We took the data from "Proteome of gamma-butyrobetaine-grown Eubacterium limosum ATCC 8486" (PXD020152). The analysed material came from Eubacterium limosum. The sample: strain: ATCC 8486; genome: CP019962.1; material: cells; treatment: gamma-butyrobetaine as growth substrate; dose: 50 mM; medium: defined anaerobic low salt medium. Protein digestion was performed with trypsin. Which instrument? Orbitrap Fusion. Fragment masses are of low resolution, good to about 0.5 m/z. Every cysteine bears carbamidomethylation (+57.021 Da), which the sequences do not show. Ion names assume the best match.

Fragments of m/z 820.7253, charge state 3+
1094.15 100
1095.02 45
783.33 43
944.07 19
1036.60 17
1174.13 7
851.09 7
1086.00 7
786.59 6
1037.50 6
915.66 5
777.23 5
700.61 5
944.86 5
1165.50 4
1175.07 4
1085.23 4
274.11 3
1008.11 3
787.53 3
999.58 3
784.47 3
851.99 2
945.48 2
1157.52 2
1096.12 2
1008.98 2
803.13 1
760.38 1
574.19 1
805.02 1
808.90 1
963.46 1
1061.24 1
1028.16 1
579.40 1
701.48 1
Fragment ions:
m/z 274.11: b2
m/z 700.61: y12++
m/z 783.33: y21+++
m/z 944.07: y17++
m/z 1036.60: y19++
m/z 1094.15: y20++
Proposed sequence: ICDGQGEEGDIERLEELAEGIK
Match confidence: very high
Mods: only the fixed ones; Formula: C101H166N28O41S; Calculated mass: 2459.1486 Da; Precursor error: +2.2 ppm; Intensity explained: 58%; Bonds covered: 5 of 21; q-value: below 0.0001; Residues whose order the peaks leave open: G4-Q5, G6-D10, I11-K22